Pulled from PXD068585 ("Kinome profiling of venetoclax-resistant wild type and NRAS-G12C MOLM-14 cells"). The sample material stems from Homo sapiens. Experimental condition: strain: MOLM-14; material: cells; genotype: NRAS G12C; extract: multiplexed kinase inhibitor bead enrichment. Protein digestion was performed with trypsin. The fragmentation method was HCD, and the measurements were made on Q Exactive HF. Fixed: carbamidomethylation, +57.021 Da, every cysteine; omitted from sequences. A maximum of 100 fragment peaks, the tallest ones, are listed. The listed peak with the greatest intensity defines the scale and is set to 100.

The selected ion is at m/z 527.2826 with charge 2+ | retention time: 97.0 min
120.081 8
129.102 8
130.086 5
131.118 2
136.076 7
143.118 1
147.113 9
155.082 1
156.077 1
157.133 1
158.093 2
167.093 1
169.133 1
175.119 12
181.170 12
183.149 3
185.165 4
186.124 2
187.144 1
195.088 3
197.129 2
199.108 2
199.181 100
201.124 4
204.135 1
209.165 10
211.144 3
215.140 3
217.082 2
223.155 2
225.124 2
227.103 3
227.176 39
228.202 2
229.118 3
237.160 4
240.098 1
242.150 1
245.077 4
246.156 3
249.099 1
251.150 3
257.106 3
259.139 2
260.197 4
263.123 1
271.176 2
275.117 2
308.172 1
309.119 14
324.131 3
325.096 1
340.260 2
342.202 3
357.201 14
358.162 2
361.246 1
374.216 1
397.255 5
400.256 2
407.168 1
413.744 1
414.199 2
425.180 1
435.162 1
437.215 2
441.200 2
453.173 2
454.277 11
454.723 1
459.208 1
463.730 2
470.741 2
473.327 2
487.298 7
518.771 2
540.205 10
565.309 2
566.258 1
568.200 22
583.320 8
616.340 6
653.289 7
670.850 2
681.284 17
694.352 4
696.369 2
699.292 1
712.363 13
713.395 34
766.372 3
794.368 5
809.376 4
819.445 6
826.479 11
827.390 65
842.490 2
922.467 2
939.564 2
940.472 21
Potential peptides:
1. LLDEEGHIK 0.99
Formula: C46H76N12O16
Precursor mass error: +0.4 ppm
Explained intensity: 57%
Precursor neutral mass: 1052.551 Da
Specificity: one end was not made by the enzyme
Residues the ladder does not order: none
Annotation: 147.113 y1 +K; 260.197 y2 +I; 397.255 y3 +H; 454.277 y4 +G; 583.320 y5 +E; 712.363 y6 +E; 827.390 y7 +D; 414.199 y7^2; 940.472 y8 +L; 470.741 y8^2; 227.176 b2 +LL; 342.202 b3 +D; 794.368 b7; 129.102 y1-H2O; 130.086 y1-NH3; 565.309 y5-H2O; 694.352 y6-H2O; 809.376 y7-H2O; 922.467 y8-H2O; 209.165 b2-H2O; 199.181 a2; 766.372 a7; 518.771 prec-NH3^2; 167.093 int(GH-CO); 195.088 int(GH); 201.124 int(LD-CO); 217.082 int(DE-CO); 223.155 int(HI-CO); 229.118 int(LD); 245.077 int(DE); 251.150 int(HI); 308.172 int(GHI); 324.131 int(EGH); 358.162 int(LDE); 437.215 int(EGHI); 453.173 int(EEGH)